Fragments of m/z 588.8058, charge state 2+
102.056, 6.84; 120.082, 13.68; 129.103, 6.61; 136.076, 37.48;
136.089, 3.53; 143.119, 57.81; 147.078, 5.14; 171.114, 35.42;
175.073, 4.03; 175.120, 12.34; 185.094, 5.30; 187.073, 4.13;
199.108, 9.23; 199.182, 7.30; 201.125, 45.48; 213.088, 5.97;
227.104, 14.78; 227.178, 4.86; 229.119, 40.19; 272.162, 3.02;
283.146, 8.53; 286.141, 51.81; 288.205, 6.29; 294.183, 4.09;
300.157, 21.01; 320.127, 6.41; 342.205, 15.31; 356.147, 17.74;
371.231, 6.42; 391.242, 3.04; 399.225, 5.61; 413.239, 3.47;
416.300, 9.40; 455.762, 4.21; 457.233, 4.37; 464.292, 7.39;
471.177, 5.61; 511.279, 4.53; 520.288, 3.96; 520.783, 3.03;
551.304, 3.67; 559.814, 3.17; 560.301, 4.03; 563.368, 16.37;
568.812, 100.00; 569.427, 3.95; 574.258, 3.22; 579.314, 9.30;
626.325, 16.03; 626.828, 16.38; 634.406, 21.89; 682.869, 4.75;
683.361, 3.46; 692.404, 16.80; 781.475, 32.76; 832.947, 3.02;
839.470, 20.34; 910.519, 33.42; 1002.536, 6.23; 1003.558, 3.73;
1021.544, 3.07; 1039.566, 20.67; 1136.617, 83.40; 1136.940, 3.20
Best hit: SSYFLDGLFK
How sure: 0.90
Mods: none
Calculated monoisotopic mass: 1175.5863 Da
Intensity explained: 14%
Protein match: Fructose-like permease IIC component 2 (DEACI_0754, A0A8S0WLP1)
Protein's organism: Acididesulfobacillus acetoxydans
Fragment ions: Imm-F 120.082 | y1-H2O 129.103 | Imm-Y 136.076 | a2 147.078 | b2 175.073 | y2 294.183 | b3-H2O 320.127 | y4 464.292 | y5 579.314 | y6 692.404 | y7 839.470 | y8 1002.536
Probably co-isolated: VADLLDPEEFAFKLR (3+, m/z 588.32): b2 171.114 | y1 175.120 | b3 286.141 | y2 288.205 | b4 399.225 | y3 416.300 | y4 563.368 | y5 634.406 | y6 781.475 | y7 910.519 | y8 1039.566 | y9 1136.617

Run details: Sample from Acididesulfobacillus acetoxydans. Conditions of this sample: strain: DSM 29876; material: cells; medium: anoxic basal medium with glycerol and yeast extract; time: mid-exponential phase; treatment: nitrate as electron acceptor (20 mM nitrate). Proteolysis was carried out with trypsin. Peptides were fragmented with HCD and the spectra were recorded on Orbitrap Exploris 480.